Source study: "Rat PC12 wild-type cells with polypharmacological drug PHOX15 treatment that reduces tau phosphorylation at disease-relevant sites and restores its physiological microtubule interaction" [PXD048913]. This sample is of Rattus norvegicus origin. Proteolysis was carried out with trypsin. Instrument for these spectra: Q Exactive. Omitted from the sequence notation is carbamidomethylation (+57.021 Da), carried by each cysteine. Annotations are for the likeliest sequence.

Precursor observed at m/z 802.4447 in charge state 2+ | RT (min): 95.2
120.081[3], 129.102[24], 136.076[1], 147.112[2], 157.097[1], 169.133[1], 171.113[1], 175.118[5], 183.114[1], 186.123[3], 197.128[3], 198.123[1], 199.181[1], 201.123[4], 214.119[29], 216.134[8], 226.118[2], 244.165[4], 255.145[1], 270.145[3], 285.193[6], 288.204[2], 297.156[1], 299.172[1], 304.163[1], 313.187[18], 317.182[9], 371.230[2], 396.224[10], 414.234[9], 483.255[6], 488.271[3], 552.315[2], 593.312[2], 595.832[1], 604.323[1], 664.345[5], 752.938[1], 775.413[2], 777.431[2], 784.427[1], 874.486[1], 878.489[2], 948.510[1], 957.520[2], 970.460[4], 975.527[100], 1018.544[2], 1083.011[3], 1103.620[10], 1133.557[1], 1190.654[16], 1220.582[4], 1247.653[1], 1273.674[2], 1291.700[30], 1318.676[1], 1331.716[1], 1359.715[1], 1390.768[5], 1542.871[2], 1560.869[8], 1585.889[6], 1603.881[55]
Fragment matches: 175.118 (y1 +R), 593.312 (y5), 664.345 (y6 +A), 777.431 (y7 +L), 878.489 (y8 +T), 975.527 (y9 +P), 488.271 (y9++), 1103.620 (y10 +K), 552.315 (y10++), 1190.654 (y11 +S), 595.832 (y11++), 1291.700 (y12 +T), 1390.768 (y13 +V), 214.119 (b2 +[+43.0058]-GL), 313.187 (b3 +V), 414.234 (b4 +T), 957.520 (y9-H2O), 1273.674 (y12-H2O), 396.224 (b4-H2O), 483.255 (b5-H2O), 186.123 (a2), 285.193 (a3), 1603.881 (precursor), 183.114 (internal VT-H2O), 198.123 (internal SK-H2O), 201.123 (internal VT), 216.134 (internal SK), 299.172 (internal TSK-H2O), 317.182 (internal TSK)
Call: [+43.0058]-GLVTSKPTLATMSVR (probable)
Precursor error: -0.9 ppm
Share of listed intensity explained: 79%
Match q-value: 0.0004
Measured neutral mass: 1602.875 Da
Order not fixed by the main ion series: G1-L2, T11-V14